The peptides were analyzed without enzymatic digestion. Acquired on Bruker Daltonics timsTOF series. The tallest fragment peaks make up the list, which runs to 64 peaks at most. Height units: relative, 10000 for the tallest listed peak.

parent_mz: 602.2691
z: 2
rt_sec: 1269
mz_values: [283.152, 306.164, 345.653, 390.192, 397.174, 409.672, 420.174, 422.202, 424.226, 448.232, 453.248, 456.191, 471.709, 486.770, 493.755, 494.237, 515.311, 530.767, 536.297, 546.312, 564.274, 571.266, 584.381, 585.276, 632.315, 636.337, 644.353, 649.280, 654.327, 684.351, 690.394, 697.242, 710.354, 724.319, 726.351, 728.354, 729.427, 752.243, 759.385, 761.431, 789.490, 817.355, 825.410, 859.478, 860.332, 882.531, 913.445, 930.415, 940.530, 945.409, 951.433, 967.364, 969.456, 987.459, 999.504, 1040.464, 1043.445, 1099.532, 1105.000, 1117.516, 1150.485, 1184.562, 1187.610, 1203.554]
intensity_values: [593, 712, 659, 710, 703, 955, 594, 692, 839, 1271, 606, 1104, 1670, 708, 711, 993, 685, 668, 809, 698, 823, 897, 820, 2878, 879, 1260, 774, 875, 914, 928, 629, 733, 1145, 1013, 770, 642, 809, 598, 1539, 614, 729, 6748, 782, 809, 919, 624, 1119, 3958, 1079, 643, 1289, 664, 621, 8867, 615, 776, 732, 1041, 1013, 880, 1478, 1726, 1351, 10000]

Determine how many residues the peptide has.
Its length is 10 residues.

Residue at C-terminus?
Y (tyrosine).

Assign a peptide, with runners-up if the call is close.
* SEGIDFVHHY [very strong, 99%]

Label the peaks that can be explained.
456.191: y3; 494.237: y8²⁺; 649.280: b6; 817.355: y6; 930.415: y7; 969.456: y8-H2O; 987.459: y8

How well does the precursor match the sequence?
With a calculated m/z of 602.2751, the error comes to -10.0 ppm.

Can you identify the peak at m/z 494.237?
m/z 494.237 = y8²⁺; the last 8 residues (GIDFVHHY), charge 2+.

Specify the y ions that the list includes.
y3, y6, y7 and y8.

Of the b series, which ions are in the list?
b6.